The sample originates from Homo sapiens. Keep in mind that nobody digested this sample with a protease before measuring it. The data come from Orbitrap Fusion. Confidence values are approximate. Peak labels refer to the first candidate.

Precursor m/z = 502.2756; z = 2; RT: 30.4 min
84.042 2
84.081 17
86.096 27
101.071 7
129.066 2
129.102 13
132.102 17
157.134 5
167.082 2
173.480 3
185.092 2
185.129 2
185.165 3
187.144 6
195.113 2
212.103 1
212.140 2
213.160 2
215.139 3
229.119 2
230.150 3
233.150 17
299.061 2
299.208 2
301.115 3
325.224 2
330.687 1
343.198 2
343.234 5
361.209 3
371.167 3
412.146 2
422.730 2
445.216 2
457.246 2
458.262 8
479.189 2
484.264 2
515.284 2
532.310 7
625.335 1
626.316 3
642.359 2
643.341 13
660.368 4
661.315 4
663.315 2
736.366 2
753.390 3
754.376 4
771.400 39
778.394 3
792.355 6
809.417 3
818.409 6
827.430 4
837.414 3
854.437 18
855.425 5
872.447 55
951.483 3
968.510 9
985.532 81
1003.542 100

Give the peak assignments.
y1 = 132.102; y2 = 233.150; y3 = 361.209; y6 = 661.315; b2 = 230.150; b3 = 343.234; b4 = 458.262; b5 = 515.284; b6 = 643.341; b7 = 771.400; b8 = 872.447; y2-H2O = 215.139; y3-H2O = 343.198; b2-H2O = 212.140; b3-H2O = 325.224; b6-H2O = 625.335; b6-NH3 = 626.316; b7-H2O = 753.390; b7-NH3 = 754.376; b8-H2O = 854.437; b8-NH3 = 855.425; precursor = 1003.542; internal ID = 229.119; internal DGQ = 301.115; immonium K-NH3 = 84.081; immonium L/I = 86.096; immonium Q = 101.071

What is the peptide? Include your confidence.
KTIDGQQTI (high)